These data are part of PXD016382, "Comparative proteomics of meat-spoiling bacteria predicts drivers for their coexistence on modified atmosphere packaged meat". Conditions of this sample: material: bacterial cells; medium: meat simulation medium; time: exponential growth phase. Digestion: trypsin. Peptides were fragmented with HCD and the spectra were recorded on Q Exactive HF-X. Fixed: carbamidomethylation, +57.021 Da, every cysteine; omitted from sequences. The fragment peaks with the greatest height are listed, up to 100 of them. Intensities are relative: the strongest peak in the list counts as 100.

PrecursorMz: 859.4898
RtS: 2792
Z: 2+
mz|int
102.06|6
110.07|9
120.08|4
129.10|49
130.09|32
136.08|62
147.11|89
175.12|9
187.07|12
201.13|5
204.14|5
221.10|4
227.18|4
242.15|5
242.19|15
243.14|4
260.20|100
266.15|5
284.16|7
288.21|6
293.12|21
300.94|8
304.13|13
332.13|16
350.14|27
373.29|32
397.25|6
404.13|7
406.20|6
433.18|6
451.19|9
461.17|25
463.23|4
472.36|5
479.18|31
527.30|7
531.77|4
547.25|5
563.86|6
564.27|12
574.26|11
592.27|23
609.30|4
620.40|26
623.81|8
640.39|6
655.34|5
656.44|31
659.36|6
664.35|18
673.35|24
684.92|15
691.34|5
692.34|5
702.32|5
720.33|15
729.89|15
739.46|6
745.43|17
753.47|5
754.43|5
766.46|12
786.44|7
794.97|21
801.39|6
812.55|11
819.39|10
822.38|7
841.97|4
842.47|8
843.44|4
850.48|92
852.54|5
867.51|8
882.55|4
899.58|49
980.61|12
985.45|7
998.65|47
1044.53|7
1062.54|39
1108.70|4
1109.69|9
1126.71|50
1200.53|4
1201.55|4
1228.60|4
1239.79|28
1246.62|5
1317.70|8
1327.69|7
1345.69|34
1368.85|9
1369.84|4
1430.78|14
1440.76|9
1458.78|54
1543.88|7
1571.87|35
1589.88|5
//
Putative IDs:
- EGYELQVSRPSVILK	99%
Precursor mass error: +14.0 ppm
Intensity explained: 85%
Backbone bonds with an ion: 13 of 14
Protein match: Large ribosomal subunit assembly factor BipA (typA, A0AAW9JUU0)
Ions assigned:
a1 102.06
y1-18 129.10
y1-17 130.09
Y immonium 136.08
y1 147.11
b2 187.07
int GY 221.10
int IL 227.18
int LQ 242.15
y2-18 242.19
int EL 243.14
y2 260.20
int PSV-18 266.15
int PSV 284.16
int YE 293.12
b3-18 332.13
b3 350.14
y3 373.29
int PSVI 397.25
int YEL 406.20
a4 451.19
b4-18 461.17
int GYEL 463.23
y4 472.36
b4 479.18
b9^2 531.77
y10^2 563.86
a5 564.27
b5-18 574.26
b5 592.27
y11^2 620.40
b11^2 623.81
y6 656.44
b12-18^2 664.35
b12^2 673.35
y12^2 684.92
a6 692.34
b6-18 702.32
b6 720.33
b13^2 729.89
y13^2 766.46
b14^2 786.44
y14^2 794.97
b7-18 801.39
y7 812.55
b7 819.39
precursor-18^2 850.48
y8-17 882.55
y8 899.58
y9 998.65
b9-18 1044.53
b9 1062.54
y10-18 1108.70
y10-17 1109.69
y10 1126.71
b11-18 1228.60
y11 1239.79
b11 1246.62
a12 1317.70
b12-18 1327.69
b12 1345.69
a13 1430.78
b13-18 1440.76
b13 1458.78
b14 1571.87